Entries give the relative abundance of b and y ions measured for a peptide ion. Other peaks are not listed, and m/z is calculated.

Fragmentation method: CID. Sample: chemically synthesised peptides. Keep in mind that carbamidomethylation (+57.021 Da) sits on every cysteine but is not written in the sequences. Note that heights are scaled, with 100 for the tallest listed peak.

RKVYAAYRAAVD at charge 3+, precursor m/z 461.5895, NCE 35
134.045	3	y1
233.113	4	y2
274.171	2	b4²⁺
309.690	6	b5²⁺
345.208	5	b6²⁺
375.187	6	y4
383.198	2	y7²⁺
384.272	40	b3
426.740	1	b7²⁺
504.791	8	b8²⁺
531.289	5	y5
540.309	3	b9²⁺
547.335	3	b4
575.828	47	b10²⁺
613.830	1	y11²⁺
618.372	4	b5
625.362	100	b11²⁺
689.409	1	b6
694.352	11	y6
765.389	9	y7
836.426	2	y8

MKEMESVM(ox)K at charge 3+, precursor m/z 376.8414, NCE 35
130.575	2	b2²⁺
147.113	3	y1
197.112	1	y3²⁺
240.628	12	y4²⁺
260.143	2	b2
260.617	3	b4²⁺
294.148	10	y2
325.138	25	b5²⁺
368.654	15	b6²⁺
370.669	30	y6²⁺
389.185	1	b3
393.217	13	y3
418.188	2	b7²⁺
480.249	57	y4
499.238	100	y8²⁺
520.226	5	b4
609.291	6	y5
649.268	4	b5
869.374	1	y7

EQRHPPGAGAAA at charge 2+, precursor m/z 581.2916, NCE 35
373.191	1	b6²⁺
401.701	1	b7²⁺
414.210	10	b3
417.209	1	y6
437.220	8	b8²⁺
452.741	2	y10²⁺
465.731	10	b9²⁺
501.249	47	b10²⁺
514.262	15	y7
516.770	26	y11²⁺
536.768	64	b11²⁺
551.268	73	b4
611.315	100	y8
648.321	5	b5
745.374	2	b6
748.374	8	y9
802.395	1	b7
904.475	3	y10

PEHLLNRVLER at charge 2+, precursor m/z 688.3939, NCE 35
304.162	1	y2
364.162	4	b3
417.246	2	y3
430.741	2	b7²⁺
477.246	3	b4
506.817	2	y8²⁺
516.314	5	y4
536.817	2	b9²⁺
575.346	100	y9²⁺
590.330	3	b5
601.338	5	b10²⁺
639.867	3	y10²⁺
672.415	2	y5
704.373	1	b6
786.458	1	y6
860.474	4	b7
899.542	2	y7
959.542	3	b8
1012.626	1	y8
1072.626	4	b9
1201.669	22	b10

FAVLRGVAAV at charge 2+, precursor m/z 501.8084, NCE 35
189.123	17	y2
219.113	21	b2
260.160	15	y3
286.679	2	y6²⁺
318.181	12	b3
359.229	4	y4
372.232	4	b7²⁺
392.756	19	y8²⁺
407.750	16	b8²⁺
416.250	7	y5
428.274	4	y9²⁺
431.265	8	b4
443.269	100	b9²⁺
572.352	16	y6
587.366	17	b5
644.388	14	b6
685.436	33	y7
743.456	67	b7
784.504	41	y8
814.493	59	b8
855.541	3	y9
885.531	45	b9